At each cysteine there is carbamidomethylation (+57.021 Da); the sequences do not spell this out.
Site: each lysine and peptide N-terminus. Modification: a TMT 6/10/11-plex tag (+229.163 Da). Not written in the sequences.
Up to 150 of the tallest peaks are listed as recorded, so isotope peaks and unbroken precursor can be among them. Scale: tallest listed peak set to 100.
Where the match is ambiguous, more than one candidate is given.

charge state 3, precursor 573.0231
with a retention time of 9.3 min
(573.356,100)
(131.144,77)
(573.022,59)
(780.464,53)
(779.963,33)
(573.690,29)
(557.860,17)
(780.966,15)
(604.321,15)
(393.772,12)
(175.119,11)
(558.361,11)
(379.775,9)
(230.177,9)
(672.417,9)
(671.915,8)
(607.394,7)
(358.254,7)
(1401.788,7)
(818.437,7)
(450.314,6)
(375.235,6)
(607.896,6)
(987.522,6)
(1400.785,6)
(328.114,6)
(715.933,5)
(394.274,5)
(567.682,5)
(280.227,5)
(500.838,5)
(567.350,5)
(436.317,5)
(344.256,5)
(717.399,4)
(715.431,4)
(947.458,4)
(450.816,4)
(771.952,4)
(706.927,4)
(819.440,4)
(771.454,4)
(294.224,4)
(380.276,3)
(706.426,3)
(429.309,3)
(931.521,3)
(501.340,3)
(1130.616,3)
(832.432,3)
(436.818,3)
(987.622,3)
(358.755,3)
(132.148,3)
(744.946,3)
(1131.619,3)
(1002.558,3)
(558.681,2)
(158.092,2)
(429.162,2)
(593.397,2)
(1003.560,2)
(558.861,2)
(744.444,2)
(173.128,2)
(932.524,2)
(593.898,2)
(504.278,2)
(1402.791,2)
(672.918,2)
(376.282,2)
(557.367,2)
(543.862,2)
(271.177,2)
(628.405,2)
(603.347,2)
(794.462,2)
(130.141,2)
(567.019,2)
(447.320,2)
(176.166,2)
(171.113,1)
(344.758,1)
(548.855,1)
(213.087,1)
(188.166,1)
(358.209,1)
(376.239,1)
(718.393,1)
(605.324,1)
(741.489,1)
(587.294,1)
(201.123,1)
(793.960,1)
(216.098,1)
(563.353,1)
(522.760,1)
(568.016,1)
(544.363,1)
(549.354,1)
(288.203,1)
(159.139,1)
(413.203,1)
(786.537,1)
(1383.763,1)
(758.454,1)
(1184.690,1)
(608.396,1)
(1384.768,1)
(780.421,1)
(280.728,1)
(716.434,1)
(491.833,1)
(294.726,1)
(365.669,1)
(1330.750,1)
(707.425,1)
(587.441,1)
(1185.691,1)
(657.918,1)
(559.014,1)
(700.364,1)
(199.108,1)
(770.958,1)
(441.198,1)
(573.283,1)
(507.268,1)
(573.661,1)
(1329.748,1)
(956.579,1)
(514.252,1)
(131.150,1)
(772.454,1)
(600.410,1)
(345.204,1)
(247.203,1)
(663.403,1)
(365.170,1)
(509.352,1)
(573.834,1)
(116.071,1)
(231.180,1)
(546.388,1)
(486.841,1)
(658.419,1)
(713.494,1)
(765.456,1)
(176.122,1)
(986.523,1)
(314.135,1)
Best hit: KQAITNVESIR, 99%
Modifications: only the fixed ones
Molecular formula: C69[13C]8H135N19[15N]2O22
Calculated monoisotopic mass: 1716.0300 Da
Error: +10.2 ppm
Bonds covered: 10 of 10
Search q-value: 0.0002
Source protein: Anaerobic glycerol-3-phosphate dehydrogenase subunit C (glpC, P0A997)
Protein's organism: Escherichia coli
Observed mass: 1716.047 Da
What each peak is:
  130.141 tag reporter
  131.144 tag reporter
  131.150 tag reporter
  132.148 tag reporter 13C
  158.092 y1-NH3
  175.119 y1
  176.122 y1 13C
  271.177 y2-NH3
  288.203 y2
  294.224 b1 2+
  294.726 b1 2+ 13C
  358.209 y3-NH3
  358.254 b2 2+
  358.755 b2 2+ 13C
  375.235 y3
  376.239 y3 13C
  393.772 b3 2+
  394.274 b3 2+ 13C
  450.314 b4 2+
  450.816 b4 2+ 13C
  491.833 b5-H2O 2+
  500.838 b5 2+
  501.340 b5 2+ 13C
  504.278 y4
  548.855 b6-H2O 2+
  549.354 b6-H2O 2+ 13C
  557.860 b6 2+
  558.361 b6 2+ 13C
  558.861 b6 2+ 13C2
  567.019 precursor-H2O 3+
  567.350 precursor-NH3 3+
  567.682 precursor-NH3 3+ 13C
  568.016 precursor-NH3 3+ 13C2
  573.022 precursor 3+
  573.356 precursor 3+ 13C
  573.690 precursor 3+ 13C2
  587.441 b1
  603.347 y5
  607.394 b7 2+
  607.896 b7 2+ 13C
  608.396 b7 2+ 13C2
  663.403 b8-NH3 2+
  671.915 b8 2+
  672.417 b8 2+ 13C
  672.918 b8 2+ 13C2
  700.364 y6-NH3
  706.426 b9-H2O 2+
  706.927 b9-NH3 2+
  707.425 b9-NH3 2+ 13C
  715.431 b9 2+
  715.933 b9 2+ 13C
  716.434 b9 2+ 13C2
  717.399 y6
  771.952 b10 2+
  772.454 b10 2+ 13C
  786.537 b3
  818.437 y7
  819.440 y7 13C
  931.521 y8
  932.524 y8 13C
  1002.558 y9
  1003.560 y9 13C
  1130.616 y10
  1131.619 y10 13C

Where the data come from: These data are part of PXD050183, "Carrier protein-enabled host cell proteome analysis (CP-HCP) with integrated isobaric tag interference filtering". The sample derives from Escherichia coli. Experimental condition: strain: DH5-alpha; material: cell lysate digest; medium: LB broth. Proteins were subjected to digestion with trypsin. Fragmentation: HCD; instrument: Orbitrap Fusion.